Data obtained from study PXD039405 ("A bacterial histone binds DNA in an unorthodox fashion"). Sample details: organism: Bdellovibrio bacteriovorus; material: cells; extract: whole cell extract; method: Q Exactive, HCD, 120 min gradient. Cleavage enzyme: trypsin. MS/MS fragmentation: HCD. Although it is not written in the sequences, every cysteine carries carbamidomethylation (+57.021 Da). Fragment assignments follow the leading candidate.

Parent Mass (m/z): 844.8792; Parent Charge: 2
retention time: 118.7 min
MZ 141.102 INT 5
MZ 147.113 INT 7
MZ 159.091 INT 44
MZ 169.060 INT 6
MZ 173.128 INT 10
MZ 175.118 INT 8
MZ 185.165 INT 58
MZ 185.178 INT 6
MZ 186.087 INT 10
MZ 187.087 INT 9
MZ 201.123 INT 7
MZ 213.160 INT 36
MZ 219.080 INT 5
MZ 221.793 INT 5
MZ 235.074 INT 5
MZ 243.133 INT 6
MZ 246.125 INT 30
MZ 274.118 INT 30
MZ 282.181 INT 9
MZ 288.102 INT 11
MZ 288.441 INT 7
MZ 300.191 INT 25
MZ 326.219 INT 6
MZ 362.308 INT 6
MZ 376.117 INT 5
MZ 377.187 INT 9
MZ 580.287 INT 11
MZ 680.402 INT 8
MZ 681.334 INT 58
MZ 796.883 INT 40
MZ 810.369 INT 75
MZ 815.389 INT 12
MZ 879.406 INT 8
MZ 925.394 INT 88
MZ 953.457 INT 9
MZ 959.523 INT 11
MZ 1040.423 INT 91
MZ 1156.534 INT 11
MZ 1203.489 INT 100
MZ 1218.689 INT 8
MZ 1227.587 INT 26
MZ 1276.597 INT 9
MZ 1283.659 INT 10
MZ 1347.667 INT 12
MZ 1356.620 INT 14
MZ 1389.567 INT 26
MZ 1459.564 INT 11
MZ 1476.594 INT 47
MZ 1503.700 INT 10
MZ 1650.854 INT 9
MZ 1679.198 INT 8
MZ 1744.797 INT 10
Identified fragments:
159.091,immonium W
173.128,LS-CO internal
175.118,y1+
185.165,a2+
201.123,LS internal
213.160,b2+
246.125,SW-CO internal
274.118,SW internal
282.181,b3-H2O+
300.191,b3+
580.287,y5+
681.334,y6+
810.369,y7+
925.394,y8+
1040.423,y9+
1203.489,y10+
1389.567,y11+
1459.564,y12-NH3+
1476.594,y12+
Call: VLSWYDN(+0.98)ETGFSNR (prob. 0.99)
Modified residues: deamidation on N7 | Molecular formula: C75H105N19O26 | Monoisotopic mass: 1687.7478 Da | Precursor error: -2.3 ppm | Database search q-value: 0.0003 | Neutral mass: 1687.744 Da | Stretches of unproven order: V1-L2, G10-N13